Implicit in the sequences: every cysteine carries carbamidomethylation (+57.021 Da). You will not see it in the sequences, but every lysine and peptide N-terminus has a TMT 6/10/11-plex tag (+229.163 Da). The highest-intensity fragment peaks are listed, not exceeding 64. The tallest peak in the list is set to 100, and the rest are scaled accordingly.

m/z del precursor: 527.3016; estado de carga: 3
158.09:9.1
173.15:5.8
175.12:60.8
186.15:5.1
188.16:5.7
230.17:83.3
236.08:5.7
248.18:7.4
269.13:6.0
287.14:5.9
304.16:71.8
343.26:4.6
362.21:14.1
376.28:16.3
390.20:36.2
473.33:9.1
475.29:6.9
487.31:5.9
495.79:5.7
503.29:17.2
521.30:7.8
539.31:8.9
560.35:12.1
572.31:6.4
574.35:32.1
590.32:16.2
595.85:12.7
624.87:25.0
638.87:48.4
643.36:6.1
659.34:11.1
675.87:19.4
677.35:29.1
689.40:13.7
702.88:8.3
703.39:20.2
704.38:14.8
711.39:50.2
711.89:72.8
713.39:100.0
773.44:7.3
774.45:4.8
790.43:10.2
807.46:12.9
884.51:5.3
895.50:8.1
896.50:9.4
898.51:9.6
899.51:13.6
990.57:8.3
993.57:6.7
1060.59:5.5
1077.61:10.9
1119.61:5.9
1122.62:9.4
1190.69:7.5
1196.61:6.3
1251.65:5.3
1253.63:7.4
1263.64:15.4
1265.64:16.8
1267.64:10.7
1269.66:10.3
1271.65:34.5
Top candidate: CLSSLKEER, probability 99%
Elemental formula: C61[13C]8H120N16[15N]2O21S; Theoretical neutral mass: 1578.8805 Da; Share of listed intensity explained: 49%; Bond coverage: 8 of 8; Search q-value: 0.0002; Residues whose order the peaks leave open: none
Explained peaks: [(175.12, "y1"), (304.16, "y2"), (990.57, "y6"), (495.79, "y6++"), (1077.61, "y7"), (539.31, "y7++"), (1190.69, "y8"), (595.85, "y8++"), (390.20, "b1"), (503.29, "b2"), (590.32, "b3"), (677.35, "b4"), (790.43, "b5"), (574.35, "b6++"), (638.87, "b7++"), (703.39, "b8++"), (158.09, "y1-NH3"), (287.14, "y2-NH3"), (773.44, "y4-NH3"), (1060.59, "y7-NH3"), (572.31, "b3-H2O"), (659.34, "b4-H2O"), (362.21, "a1"), (475.29, "a2"), (521.30, "prec-H2O+++"), (487.31, "int. KE"), (230.17, "cleaved tag")]

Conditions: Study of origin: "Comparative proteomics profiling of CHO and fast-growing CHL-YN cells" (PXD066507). organism=Cricetulus griseus. Recorded for this sample: tmt channels: CHO-K1-IgG cells, CHL-YN-IgG cells, lung tissue (triplicates); fraction: 12. Enzyme used for proteolysis: trypsin. The mass spectrometer used was Orbitrap Fusion Lumos, with HCD as the fragmentation method.